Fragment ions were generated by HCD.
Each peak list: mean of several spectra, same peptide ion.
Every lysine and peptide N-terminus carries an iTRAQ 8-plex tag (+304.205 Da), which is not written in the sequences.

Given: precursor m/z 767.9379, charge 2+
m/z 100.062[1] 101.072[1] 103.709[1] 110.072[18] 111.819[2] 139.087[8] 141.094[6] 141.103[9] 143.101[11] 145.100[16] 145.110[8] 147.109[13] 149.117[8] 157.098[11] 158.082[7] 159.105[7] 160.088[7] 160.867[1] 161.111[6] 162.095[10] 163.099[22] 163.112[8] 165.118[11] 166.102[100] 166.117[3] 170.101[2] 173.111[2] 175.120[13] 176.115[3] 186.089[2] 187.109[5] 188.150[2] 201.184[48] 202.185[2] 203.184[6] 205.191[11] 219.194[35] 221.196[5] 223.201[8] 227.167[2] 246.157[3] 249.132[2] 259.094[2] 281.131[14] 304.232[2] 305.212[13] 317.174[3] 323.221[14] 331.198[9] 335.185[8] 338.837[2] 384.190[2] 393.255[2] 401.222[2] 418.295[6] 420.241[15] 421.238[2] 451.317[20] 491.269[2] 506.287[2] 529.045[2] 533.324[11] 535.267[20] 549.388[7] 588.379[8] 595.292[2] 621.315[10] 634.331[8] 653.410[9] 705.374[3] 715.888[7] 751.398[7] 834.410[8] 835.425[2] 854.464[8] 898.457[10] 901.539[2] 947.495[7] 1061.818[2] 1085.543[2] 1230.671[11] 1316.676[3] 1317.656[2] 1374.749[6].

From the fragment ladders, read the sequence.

With m/z 767.9379 and charge 2+, the precursor has a neutral mass of 1533.861 Da.

y ladder from the C-terminus, baseline water + proton = 19.018:
y1 451.317: +432.299 = K(+304.21)
y2 588.379: +137.062 = H
y? 901.539: +313.160 = a stretch of undetermined residues
Step from the final y ion to the whole peptide (MH+): 633.33 = a stretch of undetermined residues

Take a proton (1.007) as the start and read the b series from the N-terminus:
b1 420.241: +419.234 = D with the terminal +304.21
b2 535.267: +115.026 = D
b3 634.331: +99.064 = V
b4 705.374: +71.043 = A
b5 834.410: +129.036 = E
b6 947.495: +113.085 = L/I
Beyond the last b ion, up to the whole peptide (MH+, less water): 569.36 = tentatively H + K(+304.21), order unknown

The peptide matched here is DDVAELHK; its mass is calculated as 1533.861 Da. The steps do not tell L from I, so the letters chosen there are not shown by the ladders.

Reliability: very strong
Ions assigned:
m/z 451.317: y1
m/z 588.379: y2
m/z 901.539: y5
m/z 420.241: b1
m/z 535.267: b2
m/z 634.331: b3
m/z 705.374: b4
m/z 834.410: b5
m/z 947.495: b6
m/z 110.072: H immonium
m/z 305.212: tag ion
m/z 421.238: b1 isotope
m/z 835.425: b5 isotope